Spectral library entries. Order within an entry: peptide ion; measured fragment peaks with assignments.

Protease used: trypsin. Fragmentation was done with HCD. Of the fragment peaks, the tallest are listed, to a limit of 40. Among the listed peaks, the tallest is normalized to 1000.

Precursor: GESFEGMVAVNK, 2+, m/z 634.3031
141.066[269],142.086[195],147.113[239] (y1),159.076[500] (a2),187.071[928] (b2),187.108[198]
200.139[197],201.123[128],207.112[878] (int(SF-CO)),226.118[163],235.107[273] (int(SF)),244.129[238] (y2-NH3)
244.165[329],249.123[125] (int(FE-CO)),256.093[276] (b3-H2O),261.155[823] (y2),274.102[324] (b3),277.118[125] (int(FE))
359.175[202] (int(GMVA)),360.222[348] (y3),375.166[186],408.223[182],431.260[586] (y4),488.218[131]
530.329[326] (y5),574.295[206],661.372[141] (y6),673.368[169],718.389[1000] (y7),760.396[220]
780.426[129],829.427[159] (y8-H2O),847.432[764] (y8),866.424[186],908.379[147] (b9),969.471[137]
970.475[139],994.496[154] (y9),1068.537[203],1081.546[310]
Probability: 99%